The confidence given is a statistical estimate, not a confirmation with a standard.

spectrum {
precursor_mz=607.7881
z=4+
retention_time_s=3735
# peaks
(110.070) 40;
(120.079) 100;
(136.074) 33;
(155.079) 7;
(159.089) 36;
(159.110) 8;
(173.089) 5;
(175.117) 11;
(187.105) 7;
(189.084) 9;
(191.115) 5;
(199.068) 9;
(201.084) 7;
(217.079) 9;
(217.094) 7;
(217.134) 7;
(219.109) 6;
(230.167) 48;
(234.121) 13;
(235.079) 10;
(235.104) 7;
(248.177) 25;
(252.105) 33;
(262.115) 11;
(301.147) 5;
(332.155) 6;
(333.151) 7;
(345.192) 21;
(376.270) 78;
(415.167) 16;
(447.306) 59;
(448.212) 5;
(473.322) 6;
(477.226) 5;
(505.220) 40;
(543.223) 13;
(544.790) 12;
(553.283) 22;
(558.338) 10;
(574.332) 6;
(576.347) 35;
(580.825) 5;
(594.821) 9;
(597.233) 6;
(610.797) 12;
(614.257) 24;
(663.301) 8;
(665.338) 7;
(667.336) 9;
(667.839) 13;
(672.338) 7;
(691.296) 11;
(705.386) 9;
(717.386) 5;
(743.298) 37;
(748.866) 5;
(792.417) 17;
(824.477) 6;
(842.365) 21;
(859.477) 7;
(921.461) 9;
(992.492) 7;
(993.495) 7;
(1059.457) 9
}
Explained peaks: 110.07 imm. H, 120.08 imm. F, 136.07 imm. Y, 159.11 internal SV-CO, 173.09 internal AE-CO, 187.11 internal SV, 189.08 internal ES-CO, 191.12 internal FA-CO, 199.07 internal ES-H2O, 201.08 internal AE, 217.08 internal ES, 217.09 internal FS-H2O, 219.11 internal FA, 230.17 whole tag, 234.12 internal NF-CO, 235.08 b2-NH3, 235.10 internal FS, 252.11 b2, 262.12 internal NF, 301.15 internal SVN, 333.15 internal NFA, 376.27 y1, 415.17 b3, 447.31 y2, 448.21 internal FSVN, 543.22 b4, 558.34 y3-H2O, 576.35 y3, 597.23 b5-NH3, 614.26 b5, 667.84 y10-H2O²⁺, 705.39 y4, 743.30 b6, 792.42 y5, 842.37 b7, 921.46 y6, 992.49 y7, 993.50 y7 iso1
Peptide: NHYQAEVFSVNFAESEEAK[TMT6plex]
Estimated confidence: 99%
Other contenders: -
Modified residues: a TMT 6/10/11-plex tag on K19; Chemical formula: C105[13C]4H159N26[15N]O36; Mass error: -12.9 ppm; Intensity explained: 71%; Neutral mass: 2427.123 Da

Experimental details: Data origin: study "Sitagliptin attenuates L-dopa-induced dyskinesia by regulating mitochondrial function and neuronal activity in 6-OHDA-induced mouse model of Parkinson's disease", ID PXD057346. Source species: Mus musculus. Proteolysis: trypsin. Acquired on Orbitrap Exploris 240 with HCD.